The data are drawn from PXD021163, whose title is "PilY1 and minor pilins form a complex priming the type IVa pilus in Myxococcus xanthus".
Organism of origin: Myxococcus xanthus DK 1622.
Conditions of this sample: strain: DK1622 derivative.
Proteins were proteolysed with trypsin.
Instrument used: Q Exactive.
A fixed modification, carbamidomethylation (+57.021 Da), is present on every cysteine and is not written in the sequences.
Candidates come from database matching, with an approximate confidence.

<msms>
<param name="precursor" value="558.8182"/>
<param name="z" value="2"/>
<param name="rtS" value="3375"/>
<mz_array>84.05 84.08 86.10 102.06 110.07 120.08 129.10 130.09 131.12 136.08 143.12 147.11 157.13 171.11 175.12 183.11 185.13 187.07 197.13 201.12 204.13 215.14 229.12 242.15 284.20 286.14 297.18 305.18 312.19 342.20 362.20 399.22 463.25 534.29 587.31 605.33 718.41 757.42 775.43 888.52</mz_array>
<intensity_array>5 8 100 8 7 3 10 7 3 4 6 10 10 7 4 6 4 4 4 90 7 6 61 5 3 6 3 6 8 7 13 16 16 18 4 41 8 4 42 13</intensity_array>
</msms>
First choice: DLLGIAATGTGK
Match confidence: 99%
Calculated mass: 1115.6186 Da
Cleavages seen: 10 of 11
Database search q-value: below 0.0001
Measured neutral mass: 1115.622 Da
Order not shown by the fragments: D1-L2
Peak labels:
86.10,immonium L/I
201.12,a2
229.12,b2
775.43,y9
605.33,y7
534.29,y6
399.22,b4
463.25,y5
362.20,y4
888.52,y10
147.11,y1
157.13,internal-IA-CO
129.10,y1-H2O
718.41,y8
84.08,immonium K-NH3
342.20,b3
171.11,internal-LG
204.13,y2
130.09,y1-NH3
143.12,internal-LG-CO
305.18,y3
242.15,internal-GIA
587.31,y7-H2O
185.13,internal-IA
757.42,y9-H2O
284.20,internal-LLG